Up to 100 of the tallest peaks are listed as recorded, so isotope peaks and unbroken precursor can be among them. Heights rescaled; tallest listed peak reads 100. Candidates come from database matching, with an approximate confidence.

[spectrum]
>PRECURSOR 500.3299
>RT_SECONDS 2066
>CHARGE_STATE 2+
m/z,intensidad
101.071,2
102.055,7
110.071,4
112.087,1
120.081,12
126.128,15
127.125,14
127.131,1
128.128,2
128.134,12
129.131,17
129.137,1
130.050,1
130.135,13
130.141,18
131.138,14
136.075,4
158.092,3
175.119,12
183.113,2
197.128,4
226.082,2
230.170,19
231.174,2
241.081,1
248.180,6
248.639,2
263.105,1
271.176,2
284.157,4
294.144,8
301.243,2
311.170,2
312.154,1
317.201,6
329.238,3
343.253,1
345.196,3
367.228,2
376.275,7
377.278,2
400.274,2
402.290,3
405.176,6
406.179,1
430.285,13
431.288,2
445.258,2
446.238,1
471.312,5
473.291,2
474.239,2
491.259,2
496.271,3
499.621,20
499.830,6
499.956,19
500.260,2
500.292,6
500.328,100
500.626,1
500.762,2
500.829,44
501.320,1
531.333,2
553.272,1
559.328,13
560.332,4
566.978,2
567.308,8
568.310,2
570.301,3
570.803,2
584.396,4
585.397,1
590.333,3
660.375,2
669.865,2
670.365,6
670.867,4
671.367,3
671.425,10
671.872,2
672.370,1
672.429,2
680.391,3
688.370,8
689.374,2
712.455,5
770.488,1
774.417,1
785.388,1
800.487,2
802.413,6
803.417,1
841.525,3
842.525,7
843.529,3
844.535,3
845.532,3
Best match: [+229.1629]-VAALQLR [very high, 98%]
Mods: a TMT 6/10/11-plex tag on the N-terminus
Explained intensity: 54%
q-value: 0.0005
Neutral mass: 998.645 Da
Residues whose order the peaks leave open: none
Peak identities: 101.071 -> imm. Q, 112.087 -> imm. R-NH3, 126.128 -> tag reporter, 127.125 -> tag reporter, 127.131 -> tag reporter, 128.128 -> tag reporter, 128.134 -> tag reporter, 129.131 -> tag reporter, 129.137 -> tag reporter, 130.135 -> tag reporter, 130.141 -> tag reporter, 131.138 -> tag reporter, 158.092 -> y1-NH3, 175.119 -> y1, 230.170 -> intact tag, 231.174 -> intact tag 13C, 271.176 -> y2-NH3, 301.243 -> a1, 329.238 -> b1, 400.274 -> b2, 471.312 -> b3, 500.328 -> parent++, 500.829 -> parent++ 13C, 584.396 -> b4, 585.397 -> b4 13C, 671.425 -> y6, 672.429 -> y6 13C, 712.455 -> b5

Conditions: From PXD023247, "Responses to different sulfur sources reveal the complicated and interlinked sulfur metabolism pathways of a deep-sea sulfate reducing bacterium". organism=Oceanidesulfovibrio marinus. Conditions of this sample: run type: fraction series; strain: CS1; material: cells. The proteins were cleaved with trypsin. Acquisition: HCD on Q Exactive Plus.